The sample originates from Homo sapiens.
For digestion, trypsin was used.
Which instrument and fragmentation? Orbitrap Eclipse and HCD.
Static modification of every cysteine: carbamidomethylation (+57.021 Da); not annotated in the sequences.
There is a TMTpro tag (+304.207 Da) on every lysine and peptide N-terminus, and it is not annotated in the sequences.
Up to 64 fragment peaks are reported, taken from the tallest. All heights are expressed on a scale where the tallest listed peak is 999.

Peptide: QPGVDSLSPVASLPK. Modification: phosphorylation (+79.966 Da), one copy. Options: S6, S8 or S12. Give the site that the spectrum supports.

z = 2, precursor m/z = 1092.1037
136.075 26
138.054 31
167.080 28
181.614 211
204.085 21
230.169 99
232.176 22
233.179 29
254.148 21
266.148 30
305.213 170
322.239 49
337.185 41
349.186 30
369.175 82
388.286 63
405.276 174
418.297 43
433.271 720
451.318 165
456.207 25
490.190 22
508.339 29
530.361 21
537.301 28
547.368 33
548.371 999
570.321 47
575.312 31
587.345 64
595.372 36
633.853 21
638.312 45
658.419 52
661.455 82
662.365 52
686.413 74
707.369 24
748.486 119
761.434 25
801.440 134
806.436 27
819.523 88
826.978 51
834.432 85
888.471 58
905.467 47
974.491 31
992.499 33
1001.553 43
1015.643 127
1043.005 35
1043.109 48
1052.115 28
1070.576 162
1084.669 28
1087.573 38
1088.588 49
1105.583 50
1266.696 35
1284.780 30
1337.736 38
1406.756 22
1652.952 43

The site of modification is S8; the peptide is QPGVDSLS[+79.9663]PVASLPK. The evidence from b6 at 888.471 and b7 at 1001.553 fits S8 and not S6. Fits S8, not S12: y4 at 748.486, y5 at 819.523 and y7 at 1015.643.

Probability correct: 99%
Assigned peaks:
y1 +K	451.318
y2 +P	548.371
y3 +L	661.455
y4 +S	748.486
y5 +A	819.523
y7 +PV	1015.643
b1 +Q	433.271
b3 +PG	587.345
b4 +V	686.413
b5 +D	801.440
b6 +S	888.471
b7 +L	1001.553
y2-H2O	530.361
y8-H3PO4	1084.669
y10-H3PO4	1284.780
y14-H3PO4	1652.952
y14-H3PO4++	826.978
b3-NH3	570.321
b8-H3PO4	1070.576
b10-H3PO4	1266.696
b11-H3PO4	1337.736
a1	405.276
a4	658.419
precursor-H3PO4++	1043.109
int. PGV	254.148
int. PGVD	369.175
int. PGVDS	456.207
whole tag	305.213